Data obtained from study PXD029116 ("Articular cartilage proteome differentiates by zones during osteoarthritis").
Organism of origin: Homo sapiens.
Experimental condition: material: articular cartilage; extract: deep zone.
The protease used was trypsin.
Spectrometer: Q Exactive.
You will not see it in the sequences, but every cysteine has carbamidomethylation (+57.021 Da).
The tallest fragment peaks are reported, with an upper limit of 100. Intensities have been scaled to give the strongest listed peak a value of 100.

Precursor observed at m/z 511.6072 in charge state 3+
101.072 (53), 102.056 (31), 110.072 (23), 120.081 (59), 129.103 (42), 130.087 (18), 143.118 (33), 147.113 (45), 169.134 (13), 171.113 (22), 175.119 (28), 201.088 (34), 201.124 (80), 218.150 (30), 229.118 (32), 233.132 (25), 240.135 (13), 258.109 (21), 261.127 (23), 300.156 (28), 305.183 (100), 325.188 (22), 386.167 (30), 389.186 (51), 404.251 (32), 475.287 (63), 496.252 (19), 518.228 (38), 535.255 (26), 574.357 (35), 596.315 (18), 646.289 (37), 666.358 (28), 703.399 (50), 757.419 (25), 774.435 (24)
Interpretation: M[Oxidation]LQEQLAEVAVSAK [99%]
Modifications: oxidation on M1; Calculated mass: 1531.7916 Da; Mass error: +5.3 ppm; From protein: Collagen alpha-2(IX) chain (COL9A2, Q14055); Protein positions: 532-545; Residues whose order the peaks leave open: M1-L2
Marked peaks: [(305.18, "y3"), (201.12, "y2-NH3"), (475.29, "y5"), (101.07, "imm. Q"), (389.19, "b3"), (703.40, "y7"), (147.11, "y1"), (129.10, "y1-H2O"), (518.23, "b4"), (646.29, "b5"), (574.36, "y6"), (201.09, "int AE"), (143.12, "int VA-CO"), (404.25, "y4"), (229.12, "int EV"), (102.06, "imm. E"), (218.15, "y2"), (386.17, "int QEQ"), (300.16, "int AEV"), (233.13, "a2"), (774.44, "y8"), (261.13, "b2"), (171.11, "int VA"), (325.19, "b3-CH4SO"), (258.11, "int QE"), (130.09, "y1-NH3")]